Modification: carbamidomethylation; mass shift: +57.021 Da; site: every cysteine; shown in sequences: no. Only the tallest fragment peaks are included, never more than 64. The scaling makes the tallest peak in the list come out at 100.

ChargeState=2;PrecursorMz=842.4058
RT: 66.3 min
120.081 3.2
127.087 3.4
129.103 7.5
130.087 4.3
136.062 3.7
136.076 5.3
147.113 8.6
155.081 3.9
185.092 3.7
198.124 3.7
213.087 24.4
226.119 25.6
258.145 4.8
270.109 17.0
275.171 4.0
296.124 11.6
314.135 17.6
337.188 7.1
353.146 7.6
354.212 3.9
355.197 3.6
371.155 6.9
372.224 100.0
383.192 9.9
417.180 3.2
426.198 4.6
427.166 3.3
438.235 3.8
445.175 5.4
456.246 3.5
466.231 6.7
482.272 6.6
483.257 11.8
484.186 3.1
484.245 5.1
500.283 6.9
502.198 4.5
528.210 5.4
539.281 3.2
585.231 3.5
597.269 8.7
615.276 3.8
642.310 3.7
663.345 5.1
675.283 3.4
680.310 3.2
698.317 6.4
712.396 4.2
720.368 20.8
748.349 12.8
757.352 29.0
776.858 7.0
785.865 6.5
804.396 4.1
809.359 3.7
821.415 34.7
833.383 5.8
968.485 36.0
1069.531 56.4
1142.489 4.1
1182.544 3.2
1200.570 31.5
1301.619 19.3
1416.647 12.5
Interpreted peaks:
mz,ion
372.224,y3
1069.531,y9
968.485,y8
821.415,y7
1200.570,y10
757.352,y13(2+)
226.119,int. QP
213.087,int. PD
720.368,y6
1301.619,y11
314.135,int. PDT
270.109,int. GPD
748.349,y13-H2O(2+)
1416.647,y12
483.257,y4-NH3
296.124,int. PDT-H2O
383.192,b4
597.269,b6-H2O
147.113,y1
129.103,y1-H2O
776.858,y14-H2O(2+)
500.283,y4
371.155,int. GPDT
466.231,b5-H2O
482.272,y4-H2O
785.865,y14(2+)
698.317,b7-H2O
445.175,int. PDTM
136.076,immonium Y
484.245,b5
663.345,y5
258.145,y2-NH3
130.087,y1-NH3
804.396,y7-NH3
275.171,y2
155.081,int. GP
354.212,y3-H2O
615.276,b6
198.124,int. QP-CO
185.092,int. PD-CO
642.310,y11-H2O(2+)
355.197,y3-NH3
456.246,a5
127.087,int. GP-CO
120.081,immonium F
Match: LGPDTMTFTGYQPQK (prob. 0.99)
Modified residues: none
Monoisotopic mass: 1682.7974 Da
Mass error: -0.2 ppm
Intensity explained: 88%
Cleavages seen: 14 of 14
Residues whose order the peaks leave open: none

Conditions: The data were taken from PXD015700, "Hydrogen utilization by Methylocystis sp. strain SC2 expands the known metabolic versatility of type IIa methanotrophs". The sample under study is from Methylocystis hydrogenophila. The sample: strain: SC2; material: cells. The protease used was trypsin. The instrument used was Q Exactive.